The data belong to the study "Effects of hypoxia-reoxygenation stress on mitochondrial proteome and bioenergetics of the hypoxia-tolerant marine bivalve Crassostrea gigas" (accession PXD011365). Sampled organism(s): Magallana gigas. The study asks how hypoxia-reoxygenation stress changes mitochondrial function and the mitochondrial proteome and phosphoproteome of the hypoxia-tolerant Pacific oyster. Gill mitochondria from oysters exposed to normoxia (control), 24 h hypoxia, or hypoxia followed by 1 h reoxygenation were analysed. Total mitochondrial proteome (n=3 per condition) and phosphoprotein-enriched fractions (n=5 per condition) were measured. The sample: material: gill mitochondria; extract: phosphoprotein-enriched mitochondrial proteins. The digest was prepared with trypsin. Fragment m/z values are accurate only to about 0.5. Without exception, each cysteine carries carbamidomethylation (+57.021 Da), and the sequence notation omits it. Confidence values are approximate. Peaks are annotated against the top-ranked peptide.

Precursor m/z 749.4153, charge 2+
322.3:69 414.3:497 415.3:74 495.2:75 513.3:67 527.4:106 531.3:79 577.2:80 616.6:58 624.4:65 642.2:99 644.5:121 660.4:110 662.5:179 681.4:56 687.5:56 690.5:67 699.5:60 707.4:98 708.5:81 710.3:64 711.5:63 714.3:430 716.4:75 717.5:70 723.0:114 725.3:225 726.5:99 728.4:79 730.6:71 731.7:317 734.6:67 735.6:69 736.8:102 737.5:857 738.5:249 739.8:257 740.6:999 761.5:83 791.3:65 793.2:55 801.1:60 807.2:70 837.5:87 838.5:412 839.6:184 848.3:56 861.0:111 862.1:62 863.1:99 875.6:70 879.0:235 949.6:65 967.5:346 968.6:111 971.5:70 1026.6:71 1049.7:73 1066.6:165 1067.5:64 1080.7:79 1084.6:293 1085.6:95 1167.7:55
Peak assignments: 414.3 y(4), 415.3 y(4) iso1, 513.3 b(6)-H2O, 527.4 y(5), 531.3 b(6), 660.4 b(7), 662.5 y(13)^2, 737.5 y(7), 738.5 y(7) iso1, 740.6 precursor-H2O^2, 761.5 b(8), 838.5 y(8), 839.6 y(8) iso1, 949.6 y(9)-H2O, 967.5 y(9), 968.6 y(9) iso1, 971.5 b(10), 1066.6 b(11)-H2O, 1067.5 b(11)-H2O iso1, 1080.7 y(10), 1084.6 b(11), 1085.6 b(11) iso1, 1167.7 y(11)
Best hit: SSVGSLETPILPAAR, confident, 99%
Mods: none; Molecular formula: C65H112N18O22; Error: -2.5 ppm; Share of listed intensity explained: 55%; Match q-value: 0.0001; Protein match: SLIT-ROBO Rho GTPase-activating protein 1 (CGI_10021472, K1Q0J3); Protein positions: 883-897; Taxon: Magallana gigas; Order not fixed by the main ion series: V3-G4, P9-I10, P12-R15